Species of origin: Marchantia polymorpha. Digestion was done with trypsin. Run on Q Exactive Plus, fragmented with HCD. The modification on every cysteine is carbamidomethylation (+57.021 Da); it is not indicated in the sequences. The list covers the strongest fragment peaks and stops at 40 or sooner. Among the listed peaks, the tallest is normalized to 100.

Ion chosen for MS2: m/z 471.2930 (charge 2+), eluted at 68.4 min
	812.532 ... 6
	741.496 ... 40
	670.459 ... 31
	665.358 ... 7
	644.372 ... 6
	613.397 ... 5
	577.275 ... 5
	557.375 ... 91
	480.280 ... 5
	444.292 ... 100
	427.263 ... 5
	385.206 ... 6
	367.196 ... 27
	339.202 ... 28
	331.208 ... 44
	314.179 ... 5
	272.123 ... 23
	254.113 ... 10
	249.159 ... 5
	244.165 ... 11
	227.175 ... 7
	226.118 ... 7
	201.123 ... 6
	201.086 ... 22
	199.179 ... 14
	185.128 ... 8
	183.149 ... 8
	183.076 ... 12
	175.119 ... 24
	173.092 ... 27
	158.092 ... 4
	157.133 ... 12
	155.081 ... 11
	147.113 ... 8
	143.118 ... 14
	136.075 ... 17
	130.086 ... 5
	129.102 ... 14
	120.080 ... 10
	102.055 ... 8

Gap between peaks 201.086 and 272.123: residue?
A residue mass of 71.037, that of alanine (A), matches the observed gap of 71.037.

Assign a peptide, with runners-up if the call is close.
1. EAALILGVR, almost certain

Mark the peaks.
a1 102.055; internal-AL-CO 157.133; y1-NH3 158.092; a2 173.092; y1 175.119; b2-H2O 183.076; internal-AL 185.128; internal-LI-CO 199.179; b2 201.086; internal-LI 227.175; b3-H2O 254.113; b3 272.123; y3-NH3 314.179; y3 331.208; b4-H2O 367.196; b4 385.206; y4-NH3 427.263; y4 444.292; b5-H2O 480.280; y5 557.375; y6 670.459; y7 741.496; y8 812.532

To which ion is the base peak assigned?
m/z 444.292 is assigned as y4, that is, the last 4 residues (LGVR), charge 1+.

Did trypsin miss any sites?
Count: 0.